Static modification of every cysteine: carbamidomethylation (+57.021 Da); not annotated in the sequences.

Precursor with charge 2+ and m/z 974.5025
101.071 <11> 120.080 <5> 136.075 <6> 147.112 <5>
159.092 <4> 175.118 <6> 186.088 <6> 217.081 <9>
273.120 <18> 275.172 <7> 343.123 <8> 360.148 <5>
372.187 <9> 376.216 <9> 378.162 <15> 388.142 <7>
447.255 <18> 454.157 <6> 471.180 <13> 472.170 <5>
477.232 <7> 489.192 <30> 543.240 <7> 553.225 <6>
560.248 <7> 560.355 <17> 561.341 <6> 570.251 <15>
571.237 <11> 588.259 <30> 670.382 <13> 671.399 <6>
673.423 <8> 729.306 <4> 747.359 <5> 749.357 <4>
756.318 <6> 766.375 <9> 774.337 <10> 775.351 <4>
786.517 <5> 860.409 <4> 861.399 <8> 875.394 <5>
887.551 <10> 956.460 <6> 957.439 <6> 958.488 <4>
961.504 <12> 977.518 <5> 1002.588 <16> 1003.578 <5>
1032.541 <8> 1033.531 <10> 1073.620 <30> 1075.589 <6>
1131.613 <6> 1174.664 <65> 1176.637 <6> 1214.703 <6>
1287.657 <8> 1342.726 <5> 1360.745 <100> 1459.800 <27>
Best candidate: TDSGQVWTADTLIIATGAK
Probability: 99%
Elemental formula: C85H138N22O30 | Monoisotopic mass: 1946.9949 Da | Error: -2.3 ppm | Cleavages seen: 13 of 18 | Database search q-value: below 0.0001
Marked peaks:
101.071  imm(Q)
147.112  y1
159.092  imm(W)
186.088  internal GQ
217.081  b2
273.120  internal SGQ
275.172  y3
343.123  b4-H2O
372.187  internal SGQV
376.216  y4
388.142  internal DSGQ
447.255  y5
471.180  b5-H2O
472.170  b5-NH3
489.192  b5
570.251  b6-H2O
571.237  b6-NH3
588.259  b6
673.423  y7
756.318  b7-H2O
774.337  b7
786.517  y8
875.394  b8
887.551  y9
1002.588  y10
1073.620  y11
1174.664  y12
1342.726  y13-H2O
1360.745  y13
1459.800  y14

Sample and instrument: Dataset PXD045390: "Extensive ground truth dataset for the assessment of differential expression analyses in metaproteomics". Digestion: trypsin. Measured on Orbitrap Exploris 480 (HCD).